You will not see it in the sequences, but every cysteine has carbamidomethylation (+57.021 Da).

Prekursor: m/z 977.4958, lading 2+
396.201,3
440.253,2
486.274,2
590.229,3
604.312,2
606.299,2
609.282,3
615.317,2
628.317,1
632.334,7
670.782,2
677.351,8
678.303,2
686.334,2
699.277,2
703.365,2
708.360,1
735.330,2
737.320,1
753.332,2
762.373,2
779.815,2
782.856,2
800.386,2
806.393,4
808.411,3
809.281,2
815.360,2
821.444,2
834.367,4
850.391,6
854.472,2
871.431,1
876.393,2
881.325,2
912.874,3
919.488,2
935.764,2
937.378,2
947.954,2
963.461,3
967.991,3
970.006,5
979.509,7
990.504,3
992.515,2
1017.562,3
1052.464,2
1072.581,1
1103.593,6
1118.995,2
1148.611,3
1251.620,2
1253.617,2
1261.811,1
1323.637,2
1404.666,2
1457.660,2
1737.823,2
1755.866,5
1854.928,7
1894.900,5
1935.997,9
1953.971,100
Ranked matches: {"VVNTAFAGQSTGLVFEGEK": "good"}
Mods: none; Chemical formula: C87H136N22O29; Precursor mass error: -3.7 ppm; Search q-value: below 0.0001; Protein match: Cobalt-zinc-cadmium resistance protein CzcA (SAMN05444388_1253, A0A1M6Y2J2); Organism: Flavobacterium johnsoniae; Precursor neutral mass: 1952.977 Da
Fragment assignments: {"609.282": "y5", "708.360": "y6", "821.444": "y7", "979.509": "y9", "1251.620": "y12", "1755.866": "y17", "1854.928": "y18", "632.334": "b6", "703.365": "b7", "762.373": "y15-17^2", "1737.823": "y17-18", "615.317": "b6-17", "871.431": "b9-17"}

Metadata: Derived from Flavobacterium johnsoniae. Proteins were proteolysed with trypsin. The spectra were recorded on timsTOF Pro.